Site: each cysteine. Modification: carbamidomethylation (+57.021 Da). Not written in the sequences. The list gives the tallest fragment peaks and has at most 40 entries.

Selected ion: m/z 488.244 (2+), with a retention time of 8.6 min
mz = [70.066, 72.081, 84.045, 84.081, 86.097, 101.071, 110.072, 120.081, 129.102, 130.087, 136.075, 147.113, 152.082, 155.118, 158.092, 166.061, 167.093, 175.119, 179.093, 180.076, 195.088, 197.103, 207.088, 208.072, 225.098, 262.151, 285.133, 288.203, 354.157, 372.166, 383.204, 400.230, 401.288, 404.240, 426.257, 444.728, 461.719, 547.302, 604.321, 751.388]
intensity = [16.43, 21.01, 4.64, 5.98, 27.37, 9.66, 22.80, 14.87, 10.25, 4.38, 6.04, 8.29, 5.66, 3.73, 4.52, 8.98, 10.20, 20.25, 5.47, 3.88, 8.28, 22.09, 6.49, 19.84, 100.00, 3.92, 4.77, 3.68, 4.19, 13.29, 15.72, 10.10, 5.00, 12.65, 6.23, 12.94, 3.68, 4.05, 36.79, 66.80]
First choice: SHFGFPQR
Assignment confidence: 99%
PTMs: none
Molecular formula: C45H62N14O11
Monoisotopic mass: 974.4722 Da
Bonds covered: 6 of 7
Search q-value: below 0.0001
Neutral mass: 974.473 Da
Peak labels:
175.119,y1 +R
400.230,y3 +PQ
547.302,y4 +F
604.321,y5 +G
751.388,y6 +F
444.728,y7(2+) +H
225.098,b2 +SH
372.166,b3 +F
158.092,y1-17
383.204,y3-17
207.088,b2-18
354.157,b3-18
197.103,a2
285.133,internal HF
70.066,immonium P
84.045,immonium Q-17
101.071,immonium Q
110.072,immonium H
120.081,immonium F

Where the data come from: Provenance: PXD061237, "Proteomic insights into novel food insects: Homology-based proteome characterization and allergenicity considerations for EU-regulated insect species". Conditions of this sample: material: dried whole insect powder. The protease here was trypsin. Spectra from Q Exactive HF.